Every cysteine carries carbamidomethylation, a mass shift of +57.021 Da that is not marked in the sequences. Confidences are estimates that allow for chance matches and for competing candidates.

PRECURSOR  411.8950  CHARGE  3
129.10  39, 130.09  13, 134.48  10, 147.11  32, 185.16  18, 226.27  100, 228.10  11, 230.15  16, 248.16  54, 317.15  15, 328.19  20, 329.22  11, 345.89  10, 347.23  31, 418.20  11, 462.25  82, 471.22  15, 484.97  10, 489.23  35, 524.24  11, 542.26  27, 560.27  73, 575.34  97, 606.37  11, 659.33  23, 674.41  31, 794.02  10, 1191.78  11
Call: DKSSAAVIDVTK (prob. 0.99)
Modified residues: none; Molecular formula: C52H92N14O20; Explained intensity: 76%; Cleavages seen: 8 of 11; Source protein: Large ribosomal subunit protein uL15/eL18 domain-containing protein (CHLRE_02g115200v5, A8I2T0); Location: 93-104; Species: Chlamydomonas reinhardtii; Neutral mass: 1232.663 Da; Order not fixed by the main ion series: D1-S4
Labelled peaks: y1-H2O at 129.10; y1-NH3 at 130.09; y1 at 147.11; y2-H2O at 230.15; y2 at 248.16; int(SSAA) at 317.15; int(VID) at 328.19; y3-H2O at 329.22; y3 at 347.23; b4 at 418.20; y4 at 462.25; b5-H2O at 471.22; b5 at 489.23; b6-H2O at 542.26; b6 at 560.27; y5 at 575.34; b7 at 659.33; y6 at 674.41

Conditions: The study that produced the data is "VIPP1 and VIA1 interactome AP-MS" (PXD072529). Organisms in this study: Synechocystis sp. PCC 6803 and Chlamydomonas reinhardtii. The sample: extract: co-immunoprecipitation eluate, in-gel trypsin digest. The digesting enzyme was trypsin. The method of fragmentation was HCD.